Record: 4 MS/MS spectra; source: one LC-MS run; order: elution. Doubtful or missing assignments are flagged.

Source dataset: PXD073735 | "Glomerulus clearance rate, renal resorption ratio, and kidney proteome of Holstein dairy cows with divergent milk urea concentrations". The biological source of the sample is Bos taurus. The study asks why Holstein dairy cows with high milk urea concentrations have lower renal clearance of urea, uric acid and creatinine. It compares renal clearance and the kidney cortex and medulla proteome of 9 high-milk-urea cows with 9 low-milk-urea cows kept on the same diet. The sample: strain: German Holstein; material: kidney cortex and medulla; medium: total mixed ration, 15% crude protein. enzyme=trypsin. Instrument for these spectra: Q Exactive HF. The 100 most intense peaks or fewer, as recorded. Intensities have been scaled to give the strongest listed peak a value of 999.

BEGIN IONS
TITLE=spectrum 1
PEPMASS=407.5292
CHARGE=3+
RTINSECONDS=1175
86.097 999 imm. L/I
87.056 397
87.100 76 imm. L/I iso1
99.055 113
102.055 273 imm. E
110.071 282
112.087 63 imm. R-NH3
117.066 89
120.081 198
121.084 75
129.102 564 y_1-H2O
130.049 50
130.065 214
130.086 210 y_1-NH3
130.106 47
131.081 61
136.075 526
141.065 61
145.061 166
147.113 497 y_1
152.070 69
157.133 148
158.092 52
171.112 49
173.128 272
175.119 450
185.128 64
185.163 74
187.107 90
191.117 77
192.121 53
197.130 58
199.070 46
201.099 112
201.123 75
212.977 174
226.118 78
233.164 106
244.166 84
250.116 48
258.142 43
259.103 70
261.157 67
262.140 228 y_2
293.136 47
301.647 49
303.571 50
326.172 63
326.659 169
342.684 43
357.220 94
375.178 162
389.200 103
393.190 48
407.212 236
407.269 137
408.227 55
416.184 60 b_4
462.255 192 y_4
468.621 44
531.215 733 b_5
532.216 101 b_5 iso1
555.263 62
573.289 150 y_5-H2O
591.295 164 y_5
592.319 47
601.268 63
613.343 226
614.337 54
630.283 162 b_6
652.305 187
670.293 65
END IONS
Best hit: DRGSDVESLDK
Confidence in the match: 95%
Not ruled out: none

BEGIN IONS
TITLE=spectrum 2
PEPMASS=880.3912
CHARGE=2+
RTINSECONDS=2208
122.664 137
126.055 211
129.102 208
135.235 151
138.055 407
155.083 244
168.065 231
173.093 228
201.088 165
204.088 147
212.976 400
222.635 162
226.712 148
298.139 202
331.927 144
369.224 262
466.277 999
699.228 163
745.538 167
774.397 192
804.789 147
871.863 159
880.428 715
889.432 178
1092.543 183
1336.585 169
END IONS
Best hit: none found

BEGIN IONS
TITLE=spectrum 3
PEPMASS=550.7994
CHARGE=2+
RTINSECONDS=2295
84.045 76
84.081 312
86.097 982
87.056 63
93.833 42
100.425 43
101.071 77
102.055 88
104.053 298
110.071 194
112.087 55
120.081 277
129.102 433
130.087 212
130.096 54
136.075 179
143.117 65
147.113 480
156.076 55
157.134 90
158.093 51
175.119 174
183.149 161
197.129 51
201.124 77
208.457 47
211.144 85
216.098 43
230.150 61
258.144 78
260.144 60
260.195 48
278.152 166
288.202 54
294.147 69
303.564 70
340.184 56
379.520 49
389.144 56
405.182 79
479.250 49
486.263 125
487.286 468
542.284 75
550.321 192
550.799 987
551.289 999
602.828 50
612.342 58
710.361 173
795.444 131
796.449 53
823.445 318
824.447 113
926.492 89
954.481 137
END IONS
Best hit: not identified

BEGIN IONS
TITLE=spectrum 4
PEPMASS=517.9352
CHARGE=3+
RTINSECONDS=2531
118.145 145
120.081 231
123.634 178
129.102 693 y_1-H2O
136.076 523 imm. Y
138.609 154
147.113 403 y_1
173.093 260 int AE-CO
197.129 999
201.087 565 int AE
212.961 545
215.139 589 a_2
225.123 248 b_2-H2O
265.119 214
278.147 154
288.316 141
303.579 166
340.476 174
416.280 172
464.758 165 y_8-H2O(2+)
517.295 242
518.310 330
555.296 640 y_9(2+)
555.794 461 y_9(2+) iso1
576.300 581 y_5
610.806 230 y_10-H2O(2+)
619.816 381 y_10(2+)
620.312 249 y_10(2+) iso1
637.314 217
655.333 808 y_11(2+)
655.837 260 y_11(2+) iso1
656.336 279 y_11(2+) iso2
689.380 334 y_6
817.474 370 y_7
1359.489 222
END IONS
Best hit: ELAEYEKLSDQVK
Confidence in the match: 99%
Not ruled out: none